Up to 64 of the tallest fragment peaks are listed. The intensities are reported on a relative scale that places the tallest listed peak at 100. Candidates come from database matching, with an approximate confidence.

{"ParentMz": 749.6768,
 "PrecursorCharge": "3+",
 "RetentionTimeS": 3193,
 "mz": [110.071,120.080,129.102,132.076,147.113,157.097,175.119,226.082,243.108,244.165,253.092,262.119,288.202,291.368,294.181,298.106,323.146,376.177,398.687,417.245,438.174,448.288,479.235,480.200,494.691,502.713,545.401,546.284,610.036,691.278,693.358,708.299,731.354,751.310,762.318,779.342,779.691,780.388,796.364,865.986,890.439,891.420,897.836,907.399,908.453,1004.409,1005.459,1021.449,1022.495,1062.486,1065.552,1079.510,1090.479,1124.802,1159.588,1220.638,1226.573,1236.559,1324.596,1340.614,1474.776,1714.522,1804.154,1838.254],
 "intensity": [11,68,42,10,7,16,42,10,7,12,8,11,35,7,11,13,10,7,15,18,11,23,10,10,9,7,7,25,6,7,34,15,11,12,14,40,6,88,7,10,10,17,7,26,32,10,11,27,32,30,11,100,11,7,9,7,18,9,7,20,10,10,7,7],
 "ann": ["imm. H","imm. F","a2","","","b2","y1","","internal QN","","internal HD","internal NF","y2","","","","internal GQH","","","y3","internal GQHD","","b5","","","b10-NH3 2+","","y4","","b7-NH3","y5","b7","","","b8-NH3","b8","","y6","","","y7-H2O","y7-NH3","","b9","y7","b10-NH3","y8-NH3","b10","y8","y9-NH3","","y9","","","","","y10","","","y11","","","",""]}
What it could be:
1) GVGQHDNAQNFGNQSFEELR - high, 99%
Modified residues: none
Formula: C94H139N31O34
Precursor error: -0.7 ppm
Backbone bonds with an ion: 15 of 19
Source protein: Calpain-11 (CAPN11, Q9UMQ6)
Neutral mass: 2246.009 Da

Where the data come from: Origin (species): Homo sapiens. Experimental condition: clinical group: histologically normal; time: adult; material: ovary; extract: SDS-PAGE gel protein fractionation; method: gel fractionation, LTQ Orbitrap Elite; fraction: 11. Proteolysis: trypsin. Fragmentation mode: HCD.